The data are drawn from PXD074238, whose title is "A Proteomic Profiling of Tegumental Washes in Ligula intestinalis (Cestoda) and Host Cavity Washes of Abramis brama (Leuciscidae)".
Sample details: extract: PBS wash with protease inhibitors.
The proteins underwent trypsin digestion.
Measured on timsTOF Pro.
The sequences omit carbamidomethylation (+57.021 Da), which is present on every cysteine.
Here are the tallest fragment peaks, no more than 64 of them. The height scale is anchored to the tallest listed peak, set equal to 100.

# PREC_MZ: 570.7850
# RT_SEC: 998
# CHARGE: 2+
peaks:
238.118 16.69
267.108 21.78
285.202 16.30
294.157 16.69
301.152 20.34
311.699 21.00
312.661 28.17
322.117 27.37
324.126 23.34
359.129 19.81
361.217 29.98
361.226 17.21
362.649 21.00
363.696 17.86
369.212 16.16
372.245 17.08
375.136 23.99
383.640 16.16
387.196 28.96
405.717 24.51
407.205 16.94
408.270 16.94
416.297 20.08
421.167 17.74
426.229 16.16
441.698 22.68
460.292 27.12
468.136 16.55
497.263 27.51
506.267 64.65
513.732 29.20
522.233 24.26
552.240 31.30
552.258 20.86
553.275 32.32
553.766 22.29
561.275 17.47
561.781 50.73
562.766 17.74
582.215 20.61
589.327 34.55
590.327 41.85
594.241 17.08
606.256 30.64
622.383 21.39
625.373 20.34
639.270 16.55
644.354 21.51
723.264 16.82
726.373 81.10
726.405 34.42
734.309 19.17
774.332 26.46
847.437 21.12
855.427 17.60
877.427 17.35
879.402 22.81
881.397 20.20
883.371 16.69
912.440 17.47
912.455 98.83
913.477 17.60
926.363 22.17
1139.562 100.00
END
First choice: EVGEHEVSVR
Match probability: 99%
Chemical formula: C47H77N15O18
Theoretical neutral mass: 1139.5571 Da
Precursor error: -1.4 ppm
Matched intensity: 24%
Bond coverage: 7 of 9
Measured neutral mass: 1139.555 Da
Ion assignments:
361.217 → y3
460.292 → y4
589.327 → y5
363.696 → y6 2+
855.427 → y7
912.455 → y8
506.267 → y9 2+
552.240 → b5
497.263 → y9-H2O 2+
561.781 → p-H2O 2+